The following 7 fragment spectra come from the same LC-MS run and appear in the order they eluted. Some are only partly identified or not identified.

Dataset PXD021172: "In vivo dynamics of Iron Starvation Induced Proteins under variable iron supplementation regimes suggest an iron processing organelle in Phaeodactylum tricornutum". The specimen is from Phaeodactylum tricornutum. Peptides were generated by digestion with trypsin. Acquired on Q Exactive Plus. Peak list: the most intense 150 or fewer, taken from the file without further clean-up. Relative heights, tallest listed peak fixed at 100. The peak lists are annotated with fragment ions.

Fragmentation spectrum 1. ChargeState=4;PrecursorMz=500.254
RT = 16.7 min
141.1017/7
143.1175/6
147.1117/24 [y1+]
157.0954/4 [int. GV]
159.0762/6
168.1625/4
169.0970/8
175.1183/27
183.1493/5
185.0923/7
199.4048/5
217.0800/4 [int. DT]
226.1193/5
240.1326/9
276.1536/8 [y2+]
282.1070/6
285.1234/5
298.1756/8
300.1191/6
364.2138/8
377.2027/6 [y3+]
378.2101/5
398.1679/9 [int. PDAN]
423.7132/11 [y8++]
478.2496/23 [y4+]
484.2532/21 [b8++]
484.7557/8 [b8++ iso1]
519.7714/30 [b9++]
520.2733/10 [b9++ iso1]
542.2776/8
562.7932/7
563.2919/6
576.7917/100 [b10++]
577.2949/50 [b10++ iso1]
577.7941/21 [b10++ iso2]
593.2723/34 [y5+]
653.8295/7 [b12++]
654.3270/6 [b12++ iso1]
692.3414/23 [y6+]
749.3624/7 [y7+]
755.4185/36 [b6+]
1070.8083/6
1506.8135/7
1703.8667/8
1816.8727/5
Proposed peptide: LAK[Methyl]QYHPDANPGVDTTEK
Reliability: 0.80
Other possibilities: none found
Observed mass: 1996.987 Da

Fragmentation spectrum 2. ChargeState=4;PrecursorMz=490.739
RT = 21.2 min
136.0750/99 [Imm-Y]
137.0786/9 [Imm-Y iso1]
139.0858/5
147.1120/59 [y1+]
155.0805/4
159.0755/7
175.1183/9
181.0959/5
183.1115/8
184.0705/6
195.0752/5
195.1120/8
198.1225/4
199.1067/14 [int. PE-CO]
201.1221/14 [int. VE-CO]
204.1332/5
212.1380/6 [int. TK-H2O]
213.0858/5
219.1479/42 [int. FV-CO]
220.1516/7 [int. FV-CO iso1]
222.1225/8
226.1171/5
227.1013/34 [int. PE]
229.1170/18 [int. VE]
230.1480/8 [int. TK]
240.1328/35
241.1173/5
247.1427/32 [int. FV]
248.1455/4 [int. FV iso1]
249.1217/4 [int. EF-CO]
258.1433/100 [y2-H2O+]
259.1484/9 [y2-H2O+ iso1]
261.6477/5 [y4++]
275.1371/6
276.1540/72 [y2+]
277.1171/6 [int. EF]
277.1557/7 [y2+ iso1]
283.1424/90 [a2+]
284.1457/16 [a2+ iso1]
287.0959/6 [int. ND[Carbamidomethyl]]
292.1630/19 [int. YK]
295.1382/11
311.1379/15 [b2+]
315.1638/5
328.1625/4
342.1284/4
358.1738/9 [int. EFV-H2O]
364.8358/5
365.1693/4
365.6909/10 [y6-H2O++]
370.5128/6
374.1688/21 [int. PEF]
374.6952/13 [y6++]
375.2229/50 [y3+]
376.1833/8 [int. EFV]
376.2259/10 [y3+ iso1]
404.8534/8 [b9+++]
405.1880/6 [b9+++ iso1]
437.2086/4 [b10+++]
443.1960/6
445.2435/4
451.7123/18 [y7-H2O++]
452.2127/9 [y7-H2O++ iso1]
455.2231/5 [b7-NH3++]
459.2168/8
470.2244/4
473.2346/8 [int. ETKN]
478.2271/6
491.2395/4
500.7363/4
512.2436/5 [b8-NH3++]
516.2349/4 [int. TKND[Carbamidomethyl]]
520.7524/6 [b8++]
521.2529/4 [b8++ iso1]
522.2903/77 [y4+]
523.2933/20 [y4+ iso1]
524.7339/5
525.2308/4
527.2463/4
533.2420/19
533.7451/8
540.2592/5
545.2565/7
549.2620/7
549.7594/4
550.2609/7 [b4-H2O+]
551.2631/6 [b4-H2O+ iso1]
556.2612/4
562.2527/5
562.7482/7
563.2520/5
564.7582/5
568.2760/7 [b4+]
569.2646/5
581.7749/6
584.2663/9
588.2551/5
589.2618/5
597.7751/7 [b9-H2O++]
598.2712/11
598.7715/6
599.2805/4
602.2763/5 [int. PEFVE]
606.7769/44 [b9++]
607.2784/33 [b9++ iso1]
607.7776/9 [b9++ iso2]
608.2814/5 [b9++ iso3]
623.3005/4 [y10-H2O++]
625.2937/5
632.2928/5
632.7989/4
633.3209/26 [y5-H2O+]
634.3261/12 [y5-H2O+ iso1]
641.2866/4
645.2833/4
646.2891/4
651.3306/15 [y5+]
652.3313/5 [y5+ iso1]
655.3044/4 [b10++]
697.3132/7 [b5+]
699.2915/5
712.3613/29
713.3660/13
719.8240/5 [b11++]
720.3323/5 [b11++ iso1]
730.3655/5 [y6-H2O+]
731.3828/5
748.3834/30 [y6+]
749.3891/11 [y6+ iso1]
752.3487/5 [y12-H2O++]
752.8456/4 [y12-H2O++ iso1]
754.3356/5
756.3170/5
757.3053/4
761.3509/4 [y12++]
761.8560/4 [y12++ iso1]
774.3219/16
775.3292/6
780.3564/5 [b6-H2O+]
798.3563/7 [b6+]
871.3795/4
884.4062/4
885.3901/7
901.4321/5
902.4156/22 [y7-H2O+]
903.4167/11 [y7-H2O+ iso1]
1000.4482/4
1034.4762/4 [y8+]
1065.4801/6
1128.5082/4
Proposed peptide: FYKEETKND[Carbamidomethyl]PEFVEK
Reliability: 0.65
Other possibilities: FYKEETK[Carbamidomethyl]NDPEFVEK (confidence 0.05)
Observed mass: 1958.927 Da

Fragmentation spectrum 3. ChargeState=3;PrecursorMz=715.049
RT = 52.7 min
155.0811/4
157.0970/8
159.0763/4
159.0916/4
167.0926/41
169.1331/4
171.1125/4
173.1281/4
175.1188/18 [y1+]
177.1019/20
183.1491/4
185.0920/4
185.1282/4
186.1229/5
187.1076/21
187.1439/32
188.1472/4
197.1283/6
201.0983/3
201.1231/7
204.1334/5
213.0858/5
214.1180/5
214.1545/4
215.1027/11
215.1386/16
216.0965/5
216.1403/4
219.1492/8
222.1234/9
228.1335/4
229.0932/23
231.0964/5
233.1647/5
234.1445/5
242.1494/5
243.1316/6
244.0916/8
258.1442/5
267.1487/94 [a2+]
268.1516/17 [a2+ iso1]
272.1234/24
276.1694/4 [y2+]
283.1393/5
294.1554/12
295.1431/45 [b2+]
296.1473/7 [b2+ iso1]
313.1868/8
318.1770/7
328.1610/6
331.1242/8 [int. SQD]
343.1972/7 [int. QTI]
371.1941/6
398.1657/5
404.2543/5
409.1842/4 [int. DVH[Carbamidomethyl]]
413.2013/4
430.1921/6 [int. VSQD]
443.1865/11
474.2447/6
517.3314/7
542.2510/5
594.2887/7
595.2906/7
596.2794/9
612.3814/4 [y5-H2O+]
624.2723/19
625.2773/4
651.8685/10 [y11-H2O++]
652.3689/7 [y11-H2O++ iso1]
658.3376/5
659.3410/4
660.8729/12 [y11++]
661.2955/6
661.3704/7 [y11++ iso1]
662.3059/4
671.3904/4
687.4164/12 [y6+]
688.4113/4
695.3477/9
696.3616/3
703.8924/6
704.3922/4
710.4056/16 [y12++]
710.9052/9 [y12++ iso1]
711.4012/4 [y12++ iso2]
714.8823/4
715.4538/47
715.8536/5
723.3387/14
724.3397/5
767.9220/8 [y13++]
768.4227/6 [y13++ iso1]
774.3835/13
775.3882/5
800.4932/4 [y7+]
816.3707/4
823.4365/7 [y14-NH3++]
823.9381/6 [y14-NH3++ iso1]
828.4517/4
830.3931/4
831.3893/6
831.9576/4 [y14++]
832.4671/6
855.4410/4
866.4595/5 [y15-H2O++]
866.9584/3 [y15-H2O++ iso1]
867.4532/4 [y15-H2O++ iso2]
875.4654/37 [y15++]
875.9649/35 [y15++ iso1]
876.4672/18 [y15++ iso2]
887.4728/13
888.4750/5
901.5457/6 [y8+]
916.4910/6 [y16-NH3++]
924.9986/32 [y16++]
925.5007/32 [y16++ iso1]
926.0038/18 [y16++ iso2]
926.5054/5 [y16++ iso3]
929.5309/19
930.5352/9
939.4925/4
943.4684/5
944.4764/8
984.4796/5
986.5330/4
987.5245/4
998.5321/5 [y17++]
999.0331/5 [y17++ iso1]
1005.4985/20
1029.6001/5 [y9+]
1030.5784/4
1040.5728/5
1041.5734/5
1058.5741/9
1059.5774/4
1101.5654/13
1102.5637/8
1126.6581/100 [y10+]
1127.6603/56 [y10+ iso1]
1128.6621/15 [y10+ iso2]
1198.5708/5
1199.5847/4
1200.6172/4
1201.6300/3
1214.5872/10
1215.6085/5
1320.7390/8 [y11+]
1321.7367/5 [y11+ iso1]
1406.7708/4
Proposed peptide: FFVSQDVH[Carbamidomethyl]PQTIGLIQTR
Reliability: 0.90
Other possibilities: none found
Theoretical neutral mass: 2142.1222 Da
Protein: Glycine cleavage system P protein (GDCP, B7G5Z8)
Observed mass: 2142.125 Da

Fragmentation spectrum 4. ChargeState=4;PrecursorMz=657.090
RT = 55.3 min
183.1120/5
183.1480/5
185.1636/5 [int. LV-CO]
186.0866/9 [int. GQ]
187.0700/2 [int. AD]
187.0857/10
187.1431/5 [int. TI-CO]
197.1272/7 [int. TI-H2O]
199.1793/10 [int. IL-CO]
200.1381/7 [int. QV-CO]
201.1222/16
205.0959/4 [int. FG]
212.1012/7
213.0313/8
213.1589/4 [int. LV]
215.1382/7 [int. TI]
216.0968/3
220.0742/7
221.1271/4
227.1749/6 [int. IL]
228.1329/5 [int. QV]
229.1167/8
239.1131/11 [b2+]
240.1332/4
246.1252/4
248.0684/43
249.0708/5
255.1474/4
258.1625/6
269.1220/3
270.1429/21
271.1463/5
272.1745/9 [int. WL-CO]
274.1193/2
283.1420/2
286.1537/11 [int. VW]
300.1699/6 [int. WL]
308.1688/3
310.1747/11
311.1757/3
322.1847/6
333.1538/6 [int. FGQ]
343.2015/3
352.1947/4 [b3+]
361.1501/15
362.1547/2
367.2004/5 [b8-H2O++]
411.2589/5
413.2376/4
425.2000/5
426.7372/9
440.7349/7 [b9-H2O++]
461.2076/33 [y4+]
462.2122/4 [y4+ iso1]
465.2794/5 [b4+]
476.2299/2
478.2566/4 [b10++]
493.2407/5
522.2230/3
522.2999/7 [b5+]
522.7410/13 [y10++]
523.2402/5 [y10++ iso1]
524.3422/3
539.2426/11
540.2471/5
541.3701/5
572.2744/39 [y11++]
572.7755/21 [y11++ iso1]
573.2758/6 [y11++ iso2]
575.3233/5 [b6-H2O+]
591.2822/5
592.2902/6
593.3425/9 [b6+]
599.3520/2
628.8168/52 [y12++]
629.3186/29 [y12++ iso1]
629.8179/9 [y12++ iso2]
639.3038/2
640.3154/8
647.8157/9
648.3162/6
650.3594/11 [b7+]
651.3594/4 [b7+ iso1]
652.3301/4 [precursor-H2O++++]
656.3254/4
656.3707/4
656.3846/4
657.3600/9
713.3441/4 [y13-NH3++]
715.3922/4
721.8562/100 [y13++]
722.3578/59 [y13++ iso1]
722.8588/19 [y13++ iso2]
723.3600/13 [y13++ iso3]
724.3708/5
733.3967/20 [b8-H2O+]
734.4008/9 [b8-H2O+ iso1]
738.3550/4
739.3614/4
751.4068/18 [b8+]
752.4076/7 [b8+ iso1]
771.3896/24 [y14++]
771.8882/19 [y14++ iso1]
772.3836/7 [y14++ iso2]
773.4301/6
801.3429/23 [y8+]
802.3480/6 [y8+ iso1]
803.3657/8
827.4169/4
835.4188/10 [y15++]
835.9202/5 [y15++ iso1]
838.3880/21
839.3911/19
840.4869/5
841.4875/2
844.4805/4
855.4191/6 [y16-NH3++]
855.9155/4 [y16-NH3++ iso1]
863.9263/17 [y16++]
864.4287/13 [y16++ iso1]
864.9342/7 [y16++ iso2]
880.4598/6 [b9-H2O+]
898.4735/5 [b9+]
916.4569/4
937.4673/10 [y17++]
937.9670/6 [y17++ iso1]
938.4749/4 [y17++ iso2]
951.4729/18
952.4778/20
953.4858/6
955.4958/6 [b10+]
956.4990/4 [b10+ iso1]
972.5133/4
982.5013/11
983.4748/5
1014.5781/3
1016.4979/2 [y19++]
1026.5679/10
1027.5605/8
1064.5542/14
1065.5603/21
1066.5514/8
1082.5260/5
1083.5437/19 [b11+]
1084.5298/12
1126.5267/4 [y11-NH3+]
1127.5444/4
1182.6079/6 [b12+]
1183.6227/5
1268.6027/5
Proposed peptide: HTILGAGTFGQVWLVSRPGADGNDR picked at isotope +1
Reliability: 0.99
Other possibilities: none found
Theoretical neutral mass: 2623.3255 Da
Protein: Protein kinase domain-containing protein (PTTT1_LOCUS46688, A0A8J9SVI8)
Observed mass: 2624.331 Da (M+1 peak)

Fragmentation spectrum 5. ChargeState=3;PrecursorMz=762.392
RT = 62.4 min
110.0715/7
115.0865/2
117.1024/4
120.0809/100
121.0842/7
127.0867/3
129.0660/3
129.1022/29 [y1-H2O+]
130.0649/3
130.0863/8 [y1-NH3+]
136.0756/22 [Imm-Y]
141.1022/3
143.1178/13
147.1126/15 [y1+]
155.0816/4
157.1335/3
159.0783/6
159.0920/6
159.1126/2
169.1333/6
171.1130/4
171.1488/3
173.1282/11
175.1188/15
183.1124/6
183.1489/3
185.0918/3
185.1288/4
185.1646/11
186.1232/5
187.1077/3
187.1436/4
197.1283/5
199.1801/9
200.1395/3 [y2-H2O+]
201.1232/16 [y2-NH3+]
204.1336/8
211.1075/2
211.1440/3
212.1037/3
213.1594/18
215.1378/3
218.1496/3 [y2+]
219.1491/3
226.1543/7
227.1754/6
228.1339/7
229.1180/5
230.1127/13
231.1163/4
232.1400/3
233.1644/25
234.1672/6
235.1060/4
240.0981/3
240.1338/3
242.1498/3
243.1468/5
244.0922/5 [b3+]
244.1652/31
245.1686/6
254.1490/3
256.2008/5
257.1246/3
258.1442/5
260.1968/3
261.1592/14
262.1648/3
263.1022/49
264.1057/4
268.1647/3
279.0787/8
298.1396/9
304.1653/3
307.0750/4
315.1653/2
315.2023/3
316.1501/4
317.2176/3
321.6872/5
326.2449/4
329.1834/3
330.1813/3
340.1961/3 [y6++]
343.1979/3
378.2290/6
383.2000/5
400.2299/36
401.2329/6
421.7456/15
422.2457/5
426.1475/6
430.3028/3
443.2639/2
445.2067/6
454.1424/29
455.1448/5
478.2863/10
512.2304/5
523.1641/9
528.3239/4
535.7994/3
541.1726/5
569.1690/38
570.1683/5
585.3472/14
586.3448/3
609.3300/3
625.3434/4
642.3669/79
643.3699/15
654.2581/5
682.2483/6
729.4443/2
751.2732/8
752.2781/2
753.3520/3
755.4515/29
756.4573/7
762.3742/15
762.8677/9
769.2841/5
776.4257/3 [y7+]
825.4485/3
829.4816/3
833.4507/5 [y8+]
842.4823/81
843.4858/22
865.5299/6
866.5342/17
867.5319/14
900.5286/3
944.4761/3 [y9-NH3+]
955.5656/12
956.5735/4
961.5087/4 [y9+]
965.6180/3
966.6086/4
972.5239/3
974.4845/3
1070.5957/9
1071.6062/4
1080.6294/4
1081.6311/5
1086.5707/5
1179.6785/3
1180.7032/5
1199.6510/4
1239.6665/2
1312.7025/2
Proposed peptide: GGEYYLVNGISVAQGPNYALAK picked at isotope +1
Reliability: 0.25
Other possibilities: none found
Observed mass: 2284.154 Da (M+1 peak)

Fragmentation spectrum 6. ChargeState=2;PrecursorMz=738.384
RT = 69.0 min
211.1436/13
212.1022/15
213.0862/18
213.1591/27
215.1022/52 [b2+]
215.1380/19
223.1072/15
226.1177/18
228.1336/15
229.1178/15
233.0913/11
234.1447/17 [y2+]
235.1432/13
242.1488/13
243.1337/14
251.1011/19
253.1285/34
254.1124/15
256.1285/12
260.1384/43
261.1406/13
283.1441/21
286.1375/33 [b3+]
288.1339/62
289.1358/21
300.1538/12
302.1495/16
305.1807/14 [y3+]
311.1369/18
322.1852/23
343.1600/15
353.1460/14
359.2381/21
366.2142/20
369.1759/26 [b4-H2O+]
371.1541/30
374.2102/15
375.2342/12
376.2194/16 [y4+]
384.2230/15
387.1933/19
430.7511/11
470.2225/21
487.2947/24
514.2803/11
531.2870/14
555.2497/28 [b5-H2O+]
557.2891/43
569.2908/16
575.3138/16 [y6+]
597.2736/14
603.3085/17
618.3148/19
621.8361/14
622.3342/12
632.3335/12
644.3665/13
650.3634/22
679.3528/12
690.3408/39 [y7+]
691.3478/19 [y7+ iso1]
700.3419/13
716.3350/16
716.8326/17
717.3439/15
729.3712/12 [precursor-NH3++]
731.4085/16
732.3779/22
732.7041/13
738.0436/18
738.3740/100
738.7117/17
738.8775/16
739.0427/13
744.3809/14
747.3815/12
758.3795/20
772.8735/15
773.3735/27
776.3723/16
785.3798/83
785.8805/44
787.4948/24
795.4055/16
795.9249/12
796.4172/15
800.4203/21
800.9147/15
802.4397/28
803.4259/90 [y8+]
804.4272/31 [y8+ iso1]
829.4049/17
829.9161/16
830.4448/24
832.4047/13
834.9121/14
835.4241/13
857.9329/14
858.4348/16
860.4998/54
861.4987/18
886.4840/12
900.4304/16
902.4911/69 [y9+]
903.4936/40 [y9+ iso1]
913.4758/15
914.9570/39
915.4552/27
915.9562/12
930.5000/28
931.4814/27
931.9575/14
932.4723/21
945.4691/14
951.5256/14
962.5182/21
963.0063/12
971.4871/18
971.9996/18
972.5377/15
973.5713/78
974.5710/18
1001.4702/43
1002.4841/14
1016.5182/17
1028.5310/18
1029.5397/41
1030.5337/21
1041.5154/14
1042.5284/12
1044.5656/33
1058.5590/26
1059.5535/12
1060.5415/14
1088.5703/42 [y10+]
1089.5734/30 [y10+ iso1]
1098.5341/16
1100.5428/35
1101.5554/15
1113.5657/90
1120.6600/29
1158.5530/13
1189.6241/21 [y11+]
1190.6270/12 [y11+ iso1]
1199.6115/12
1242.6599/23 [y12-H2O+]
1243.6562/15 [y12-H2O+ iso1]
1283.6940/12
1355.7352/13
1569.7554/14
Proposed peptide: DVATWVLDQAAASK picked at isotope +1
Reliability: 0.99
Other possibilities: none found
Theoretical neutral mass: 1473.7464 Da
Protein: Glucosamine/galactosamine-6-phosphate isomerase domain-containing protein (PTTT1_LOCUS21313, A0A8J9T526)
Observed mass: 1474.753 Da (M+1 peak)

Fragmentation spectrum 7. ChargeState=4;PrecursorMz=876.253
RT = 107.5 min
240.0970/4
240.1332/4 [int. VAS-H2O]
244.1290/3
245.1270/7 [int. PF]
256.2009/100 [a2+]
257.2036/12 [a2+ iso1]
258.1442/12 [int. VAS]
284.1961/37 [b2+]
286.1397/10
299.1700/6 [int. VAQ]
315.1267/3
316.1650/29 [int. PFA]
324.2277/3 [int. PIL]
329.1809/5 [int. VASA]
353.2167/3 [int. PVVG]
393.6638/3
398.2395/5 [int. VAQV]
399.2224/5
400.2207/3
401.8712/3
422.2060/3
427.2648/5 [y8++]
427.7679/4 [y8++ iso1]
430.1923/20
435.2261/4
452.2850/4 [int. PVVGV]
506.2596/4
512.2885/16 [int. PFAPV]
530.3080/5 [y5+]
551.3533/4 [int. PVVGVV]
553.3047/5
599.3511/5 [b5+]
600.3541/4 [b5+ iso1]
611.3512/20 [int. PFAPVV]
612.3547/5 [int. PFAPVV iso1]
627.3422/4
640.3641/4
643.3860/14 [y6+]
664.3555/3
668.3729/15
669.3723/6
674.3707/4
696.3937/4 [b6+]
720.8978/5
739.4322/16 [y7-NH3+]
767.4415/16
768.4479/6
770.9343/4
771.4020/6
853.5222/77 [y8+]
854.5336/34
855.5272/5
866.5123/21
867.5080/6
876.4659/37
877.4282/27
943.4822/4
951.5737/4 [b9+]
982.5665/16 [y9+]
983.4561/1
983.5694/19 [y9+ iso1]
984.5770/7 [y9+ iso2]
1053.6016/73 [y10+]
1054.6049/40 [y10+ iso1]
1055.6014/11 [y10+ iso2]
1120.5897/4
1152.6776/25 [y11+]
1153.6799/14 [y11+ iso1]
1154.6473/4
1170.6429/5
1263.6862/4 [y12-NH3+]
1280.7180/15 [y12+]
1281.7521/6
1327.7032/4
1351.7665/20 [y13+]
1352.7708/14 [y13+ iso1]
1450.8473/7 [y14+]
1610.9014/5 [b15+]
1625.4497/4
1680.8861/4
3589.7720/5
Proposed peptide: [Carbamidomethyl]-ILPFAPVVGVVSTC[Carbamidomethyl]LLVASAVAQVAEPILNAGLR
Reliability: 0.35
Other possibilities: none found
Observed mass: 3500.983 Da